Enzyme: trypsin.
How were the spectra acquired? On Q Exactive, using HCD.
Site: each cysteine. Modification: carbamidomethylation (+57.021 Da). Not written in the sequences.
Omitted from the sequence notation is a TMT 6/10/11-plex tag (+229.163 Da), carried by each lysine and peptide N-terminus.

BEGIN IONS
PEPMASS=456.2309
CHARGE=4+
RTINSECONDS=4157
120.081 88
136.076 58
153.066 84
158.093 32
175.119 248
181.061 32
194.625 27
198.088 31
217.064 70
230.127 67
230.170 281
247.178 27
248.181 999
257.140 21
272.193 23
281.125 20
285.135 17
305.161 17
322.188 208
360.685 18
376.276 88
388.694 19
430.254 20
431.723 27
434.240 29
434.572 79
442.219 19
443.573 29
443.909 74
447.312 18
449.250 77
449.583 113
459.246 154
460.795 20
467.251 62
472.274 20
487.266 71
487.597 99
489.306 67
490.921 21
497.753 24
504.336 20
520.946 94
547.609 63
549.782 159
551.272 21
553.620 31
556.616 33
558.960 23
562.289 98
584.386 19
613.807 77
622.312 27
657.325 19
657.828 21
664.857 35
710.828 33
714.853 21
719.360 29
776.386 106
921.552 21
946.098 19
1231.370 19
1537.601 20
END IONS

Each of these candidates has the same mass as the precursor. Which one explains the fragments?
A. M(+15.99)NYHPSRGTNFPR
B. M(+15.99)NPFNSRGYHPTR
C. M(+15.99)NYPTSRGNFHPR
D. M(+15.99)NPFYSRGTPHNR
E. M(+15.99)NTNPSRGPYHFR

E. Matched b and y ions: 1 for A, 1 for B, 1 for C, 1 for D and 8 for E.

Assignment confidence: 0.99
Marked peaks:
- imm(F), 120.08
- imm(Y), 136.08
- y1-NH3+, 158.09
- y1+, 175.12
- y3++, 230.13
- intact tag, 230.17
- y2-NH3+, 305.16
- y2+, 322.19
- y6++, 388.69
- y3-NH3+, 442.22
- y3+, 459.25
- y9-H2O++, 549.78
- y4+, 622.31
- y11-H2O++, 657.33
- y11-NH3++, 657.83
- y5+, 719.36
- y6+, 776.39